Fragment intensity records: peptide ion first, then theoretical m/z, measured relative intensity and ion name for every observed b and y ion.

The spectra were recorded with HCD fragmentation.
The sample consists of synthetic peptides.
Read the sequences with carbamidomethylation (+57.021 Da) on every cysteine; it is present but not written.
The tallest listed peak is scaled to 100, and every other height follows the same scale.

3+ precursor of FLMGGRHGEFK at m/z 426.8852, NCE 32
147.113 , 32 y1
261.160 , 18 b2
294.181 , 45 y2
387.206 , 1 y6^2
415.717 , 4 y7^2
444.228 , 40 y8^2
449.222 , 1 b4
480.245 , 7 y4
493.237 , 2 b9^2
509.748 , 100 y9^2
566.290 , 25 y10^2
617.304 , 5 y5
773.405 , 1 y6
830.427 , 2 y7
887.448 , 27 y8
985.467 , 2 b9
1018.489 , 4 y9

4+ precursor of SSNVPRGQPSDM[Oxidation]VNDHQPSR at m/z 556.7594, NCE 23
175.071 , 12 b2
289.114 , 8 b3
312.664 , 1 y5^2
359.204 , 3 y3
370.178 , 1 y6^2
388.183 , 12 b4
413.712 , 3 b8^2
466.874 , 9 y12^3
550.251 , 6 y9^2
607.765 , 3 y10^2
612.952 , 100 y16^3
645.974 , 20 y17^3
683.989 , 57 y18^3
699.807 , 11 y12^2
713.000 , 6 y19^3
826.417 , 3 b8
918.924 , 1 y16^2

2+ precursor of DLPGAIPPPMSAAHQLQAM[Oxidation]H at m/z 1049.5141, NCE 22
156.077 , 1 y1
303.112 , 1 y2
374.149 , 1 y3
454.230 , 11 b5
567.314 , 26 b6
664.366 , 3 b7
717.834 , 1 y13^2
766.361 , 100 y14^2
822.903 , 5 y15^2
880.409 , 1 y7
935.459 , 26 y18^2
971.979 , 2 b19^2
992.001 , 6 y19^2
1434.662 , 3 y13
1483.736 , 1 b15
1531.714 , 39 y14

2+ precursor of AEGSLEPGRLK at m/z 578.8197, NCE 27
147.113 , 4 y1
201.087 , 17 b2
258.108 , 8 b3
260.197 , 2 y2
345.140 , 9 b4
406.753 , 2 y7^2
450.269 , 7 y8^2
458.225 , 7 b5
473.319 , 2 y4
478.780 , 46 y9^2
505.767 , 1 b10^2
543.301 , 15 y10^2
570.372 , 100 y5
587.267 , 10 b6
699.415 , 39 y6
812.499 , 19 y7
899.531 , 7 y8
956.552 , 32 y9
1010.527 , 4 b10

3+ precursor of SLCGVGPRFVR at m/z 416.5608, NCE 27
175.119 , 5 y1
201.123 , 5 b2
337.708 , 1 y5^2
361.154 , 1 b3
366.219 , 4 y6^2
444.264 , 23 y8^2
524.279 , 100 y9^2
580.821 , 5 y10^2

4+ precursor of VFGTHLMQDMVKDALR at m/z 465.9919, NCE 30
175.119 , 17 y1
247.144 , 8 b2
288.203 , 3 y2
301.685 , 17 y5^2
351.219 , 9 y6^2
359.240 , 25 y3
416.739 , 21 y7^2
474.267 , 67 y4
486.251 , 55 y12^3
519.934 , 11 y13^3
538.282 , 11 y9^2
538.941 , 65 y14^3
542.272 , 1 b5
587.964 , 100 y15^3
602.362 , 73 y5
603.802 , 50 y10^2
660.344 , 46 y11^2
701.430 , 30 y6
728.874 , 21 y12^2
779.397 , 2 y13^2
807.908 , 4 y14^2
832.471 , 8 y7
947.498 , 13 y8
1029.482 , 2 b9
1075.556 , 5 y9
1160.523 , 2 b10
1206.597 , 6 y10

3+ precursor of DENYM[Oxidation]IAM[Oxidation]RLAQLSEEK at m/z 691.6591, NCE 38
147.113 , 98 y1
245.077 , 100 b2
276.155 , 81 y2
359.120 , 42 b3
405.198 , 14 y3
492.230 , 58 y4
605.314 , 33 y5
646.337 , 10 y11^2
733.373 , 13 y6
804.410 , 11 y7
917.494 , 12 y8

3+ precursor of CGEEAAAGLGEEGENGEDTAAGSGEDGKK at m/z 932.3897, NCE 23
218.059 , 30 b2
332.229 , 22 y3
347.102 , 71 b3
447.256 , 8 y4
460.228 , 9 y10^2
476.145 , 43 b4
510.751 , 10 y11^2
547.182 , 37 b5
618.219 , 33 b6
661.297 , 17 y14^2
689.256 , 44 b7
720.352 , 9 y7
746.277 , 9 b8
777.374 , 30 y8
782.840 , 8 y16^2
811.350 , 10 y17^2
848.411 , 27 y9
859.361 , 23 b9
875.872 , 20 y18^2
919.448 , 8 y10
968.904 , 65 y20^2
1020.496 , 14 y11
1025.446 , 21 y21^2
1045.426 , 15 b11
1053.957 , 92 y22^2
1089.475 , 100 y23^2
1124.994 , 89 y24^2
1135.523 , 14 y12
1160.512 , 62 y25^2
1174.468 , 13 b12
1225.033 , 41 y26^2
1289.555 , 9 y27^2
1321.587 , 23 y14
1360.532 , 8 b14
1621.694 , 9 y17

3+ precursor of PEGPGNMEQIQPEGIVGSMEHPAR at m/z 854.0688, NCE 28
175.119 , 9 y1
227.103 , 27 b2
240.638 , 3 y4^2
284.124 , 50 b3
343.209 , 35 y3
414.195 , 8 y7^2
442.706 , 11 y8^2
480.268 , 21 y4
492.240 , 24 y9^2
552.241 , 15 b6
577.293 , 14 y11^2
609.310 , 12 y5
683.282 , 12 b7
690.340 , 100 y13^2
740.351 , 14 y6
754.370 , 17 y14^2
810.912 , 5 y15^2
812.324 , 14 b8
827.383 , 20 y7
884.404 , 94 y8
940.383 , 46 b9
983.473 , 62 y9
1053.467 , 47 b10
1096.557 , 9 y10
1109.499 , 7 b21^2
1139.041 , 6 y21^2
1153.578 , 25 y11
1167.552 , 8 y22^2
1181.526 , 71 b11
1282.621 , 8 y12
1379.674 , 67 y13
1464.642 , 11 b14

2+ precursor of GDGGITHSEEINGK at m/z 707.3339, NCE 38
147.113 , 34 y1
173.056 , 13 b2
204.134 , 100 y2
230.077 , 14 b3
287.099 , 42 b4
318.177 , 73 y3
400.183 , 3 b5
431.261 , 19 y4
457.222 , 20 y8^2
501.230 , 3 b6
507.746 , 10 y9^2
560.304 , 15 y5
621.310 , 11 y12^2
638.289 , 22 b7
689.346 , 17 y6
725.321 , 12 b8
776.378 , 54 y7
854.364 , 21 b9
913.437 , 36 y8
983.406 , 56 b10
1014.485 , 32 y9
1096.491 , 16 b11
1210.533 , 3 b12

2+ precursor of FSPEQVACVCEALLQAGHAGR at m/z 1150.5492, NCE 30
232.140 , 12 y2
303.178 , 10 y3
497.258 , 31 y5
568.295 , 31 y6
589.262 , 6 b5
688.330 , 22 b6
696.354 , 43 y7
759.367 , 8 b7
806.888 , 10 y15^2
809.438 , 30 y8
922.522 , 22 y9
993.559 , 26 y10
1018.466 , 11 b9
1033.499 , 100 y19^2
1077.015 , 8 y20^2
1122.601 , 9 y11
1282.632 , 54 y12
1381.700 , 30 y13
1541.731 , 40 y14
1604.745 , 8 b14
1612.768 , 52 y15
1711.837 , 11 y16

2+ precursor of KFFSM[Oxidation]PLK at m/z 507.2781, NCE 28
147.113 , 24 y1
260.197 , 3 y2
276.171 , 17 b2
329.157 , 5 b5^2
357.250 , 32 y3
369.696 , 1 y6^2
377.683 , 1 b6^2
423.239 , 6 b3
434.225 , 1 b7^2
443.231 , 3 y7^2
504.285 , 5 y4
510.271 , 2 b4
591.317 , 24 y5
657.307 , 28 b5
738.385 , 91 y6
754.359 , 2 b6
867.443 , 16 b7
885.454 , 100 y7

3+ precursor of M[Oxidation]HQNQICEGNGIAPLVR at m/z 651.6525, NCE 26
175.119 , 5 y1
242.666 , 13 y4^2
278.184 , 2 y5^2
285.102 , 8 b2
328.134 , 17 b5^2
384.677 , 11 b6^2
413.160 , 3 b3
464.692 , 9 b7^2
484.324 , 50 y4
527.203 , 3 b4
529.213 , 7 b8^2
555.361 , 100 y5
557.724 , 3 b9^2
593.306 , 4 y11^2
614.745 , 10 b10^2
643.256 , 63 b11^2
655.262 , 36 b5
668.445 , 25 y6
725.467 , 46 y7
768.346 , 55 b6
839.510 , 16 y8
896.531 , 24 y9
928.376 , 18 b7
1025.574 , 17 y10
1057.419 , 9 b8
1114.440 , 5 b9
1185.604 , 17 y11
1285.505 , 4 b11

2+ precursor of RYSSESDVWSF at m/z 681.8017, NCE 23
166.086 , 20 y1
253.118 , 84 y2
320.172 , 1 b2
407.204 , 1 b3
413.172 , 3 b7^2
439.198 , 26 y3
462.707 , 12 b8^2
494.236 , 1 b4
538.266 , 1 y4
555.746 , 31 b9^2
599.262 , 29 b10^2
623.278 , 4 b5
653.293 , 1 y5
710.310 , 3 b6
740.325 , 1 y6
825.337 , 22 b7
924.406 , 100 b8
956.400 , 1 y8
1110.485 , 68 b9
1197.517 , 10 b10